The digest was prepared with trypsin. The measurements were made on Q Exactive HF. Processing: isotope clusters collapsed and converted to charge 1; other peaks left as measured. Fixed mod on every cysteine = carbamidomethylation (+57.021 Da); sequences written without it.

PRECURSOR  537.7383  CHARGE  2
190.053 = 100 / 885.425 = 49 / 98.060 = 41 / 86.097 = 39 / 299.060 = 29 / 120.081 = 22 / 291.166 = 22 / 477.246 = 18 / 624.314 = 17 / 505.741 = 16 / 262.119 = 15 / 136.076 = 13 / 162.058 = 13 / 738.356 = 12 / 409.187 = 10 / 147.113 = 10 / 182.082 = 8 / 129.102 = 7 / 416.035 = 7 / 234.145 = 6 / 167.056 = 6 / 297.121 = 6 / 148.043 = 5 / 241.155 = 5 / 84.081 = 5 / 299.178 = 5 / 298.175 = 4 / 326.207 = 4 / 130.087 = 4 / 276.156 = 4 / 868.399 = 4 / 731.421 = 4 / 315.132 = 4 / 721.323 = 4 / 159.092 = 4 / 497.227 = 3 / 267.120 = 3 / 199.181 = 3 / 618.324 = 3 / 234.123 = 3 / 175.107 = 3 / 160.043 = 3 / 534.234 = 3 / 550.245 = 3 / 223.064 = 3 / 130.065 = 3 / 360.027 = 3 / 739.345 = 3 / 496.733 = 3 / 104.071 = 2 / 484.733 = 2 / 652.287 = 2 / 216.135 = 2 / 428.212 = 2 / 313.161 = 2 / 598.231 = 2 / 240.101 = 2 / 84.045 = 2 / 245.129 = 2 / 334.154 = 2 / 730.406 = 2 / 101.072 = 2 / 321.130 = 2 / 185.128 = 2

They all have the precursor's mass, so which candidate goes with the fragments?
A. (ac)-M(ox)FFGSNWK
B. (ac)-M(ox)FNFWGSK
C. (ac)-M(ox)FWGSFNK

B = (ac)-M(ox)FNFWGSK. b and y ions with a match: 4 for A, 9 for B and 4 for C.

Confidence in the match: 0.99
Explained peaks: [(84.081, "Imm-K-NH3"), (120.081, "Imm-F"), (129.102, "y(1)-H2O"), (130.087, "y(1)-NH3"), (147.113, "y(1)"), (159.092, "Imm-W"), (162.058, "a(1)"), (190.053, "b(1)"), (216.135, "y(2)-H2O"), (234.123, "int FN-CO"), (234.145, "y(2)"), (262.119, "int FN"), (291.166, "y(3)"), (334.154, "int FW"), (409.187, "int FNF"), (477.246, "y(4)"), (505.741, "parent-CH4SO^2"), (534.234, "b(4)-CH4SO"), (598.231, "b(4)"), (624.314, "y(5)"), (721.323, "y(6)-NH3"), (738.356, "y(6)"), (868.399, "y(7)-NH3"), (885.425, "y(7)")]